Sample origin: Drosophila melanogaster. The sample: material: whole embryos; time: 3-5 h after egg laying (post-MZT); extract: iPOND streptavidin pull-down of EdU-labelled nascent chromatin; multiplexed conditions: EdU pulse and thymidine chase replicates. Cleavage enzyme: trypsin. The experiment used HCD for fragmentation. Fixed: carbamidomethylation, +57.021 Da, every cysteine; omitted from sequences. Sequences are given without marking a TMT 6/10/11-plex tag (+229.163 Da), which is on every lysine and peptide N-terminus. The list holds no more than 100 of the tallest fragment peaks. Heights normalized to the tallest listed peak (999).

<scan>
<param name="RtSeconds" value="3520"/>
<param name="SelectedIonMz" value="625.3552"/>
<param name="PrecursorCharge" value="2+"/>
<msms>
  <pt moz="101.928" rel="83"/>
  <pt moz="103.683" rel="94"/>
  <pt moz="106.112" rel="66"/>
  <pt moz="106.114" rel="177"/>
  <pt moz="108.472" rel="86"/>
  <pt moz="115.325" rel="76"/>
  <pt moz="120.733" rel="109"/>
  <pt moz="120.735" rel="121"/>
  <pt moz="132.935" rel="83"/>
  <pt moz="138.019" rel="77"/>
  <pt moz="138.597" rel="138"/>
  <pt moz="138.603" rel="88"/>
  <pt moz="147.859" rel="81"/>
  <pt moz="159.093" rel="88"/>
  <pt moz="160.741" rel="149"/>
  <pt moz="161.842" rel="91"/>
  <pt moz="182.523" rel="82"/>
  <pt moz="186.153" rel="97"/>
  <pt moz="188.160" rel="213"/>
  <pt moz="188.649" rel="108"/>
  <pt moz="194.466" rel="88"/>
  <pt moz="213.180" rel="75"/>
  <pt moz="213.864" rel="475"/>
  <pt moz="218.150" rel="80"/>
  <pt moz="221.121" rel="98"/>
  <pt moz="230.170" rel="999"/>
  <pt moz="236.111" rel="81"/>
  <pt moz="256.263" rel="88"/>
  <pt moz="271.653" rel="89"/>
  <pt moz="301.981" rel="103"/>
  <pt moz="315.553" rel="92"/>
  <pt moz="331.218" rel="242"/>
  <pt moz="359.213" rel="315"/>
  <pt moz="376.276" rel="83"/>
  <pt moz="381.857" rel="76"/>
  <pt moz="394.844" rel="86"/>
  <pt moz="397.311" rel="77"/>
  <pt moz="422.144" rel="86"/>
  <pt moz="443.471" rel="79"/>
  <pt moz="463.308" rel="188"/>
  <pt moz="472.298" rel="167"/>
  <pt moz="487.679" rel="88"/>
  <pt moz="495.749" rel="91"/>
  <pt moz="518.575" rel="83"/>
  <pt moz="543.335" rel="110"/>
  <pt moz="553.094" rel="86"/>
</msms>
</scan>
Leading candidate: ELAEDSK
Confidence in the match: very likely
Monoisotopic mass: 1248.6967 Da
Precursor mass error: -0.7 ppm
Bonds covered: 5 of 6
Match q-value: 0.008
Observed mass: 1248.696 Da
Annotated peaks: 230.17 is tag ion, 359.21 is b1+, 331.22 is a1+, 463.31 is y2+, 472.30 is b2+, 543.34 is b3+, 376.28 is y1+